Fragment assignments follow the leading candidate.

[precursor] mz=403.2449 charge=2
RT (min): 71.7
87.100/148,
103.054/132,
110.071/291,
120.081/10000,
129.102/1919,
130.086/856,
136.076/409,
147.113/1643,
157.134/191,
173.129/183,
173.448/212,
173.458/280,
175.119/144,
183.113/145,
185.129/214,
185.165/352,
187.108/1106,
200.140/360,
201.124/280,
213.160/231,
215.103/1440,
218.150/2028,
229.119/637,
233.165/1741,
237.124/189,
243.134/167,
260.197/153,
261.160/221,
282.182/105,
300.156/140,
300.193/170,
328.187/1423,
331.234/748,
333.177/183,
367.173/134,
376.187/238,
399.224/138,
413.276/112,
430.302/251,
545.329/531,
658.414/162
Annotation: 147.113 y1 +K, 218.150 y2 +A, 331.234 y3 +I, 430.302 y4 +V, 545.329 y5 +D, 658.414 y6 +L, 261.160 b2 +FL, 376.187 b3 +D, 129.102 y1-H2O, 130.086 y1-NH3, 200.140 y2-H2O, 201.124 y2-NH3, 413.276 y4-NH3, 233.165 a2, 157.134 IA-CO internal, 185.129 IA internal, 185.165 VI-CO internal, 187.108 DV-CO internal, 213.160 VI internal, 215.103 DV internal, 229.119 LD internal, 328.187 LDV internal, 399.224 DVIA internal, 120.081 F immonium
Best candidate: FLDVIAK
Confidence: 0.99
Elemental formula: C39H64N8O10
Matched intensity: 89%
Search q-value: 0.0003
From protein: (R)-2-hydroxyglutaryl-CoA dehydratase activator (hgdC, D5RC21)
Location: 136-142
Species: Fusobacterium nucleatum
Order not shown by the fragments: none

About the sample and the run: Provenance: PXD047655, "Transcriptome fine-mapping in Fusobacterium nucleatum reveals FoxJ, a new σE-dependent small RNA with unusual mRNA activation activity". The sample was prepared from Fusobacterium nucleatum subsp. nucleatum ATCC 23726. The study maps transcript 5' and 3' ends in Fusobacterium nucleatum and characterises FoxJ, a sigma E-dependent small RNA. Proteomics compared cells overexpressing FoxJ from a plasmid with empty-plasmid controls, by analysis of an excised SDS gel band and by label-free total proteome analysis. Recorded for this sample: strain: ATCC 23726; material: cells; genome: NZ_CP028109.1. Proteins were digested with trypsin. The mass spectrometer used was Orbitrap Fusion, with HCD as the fragmentation method.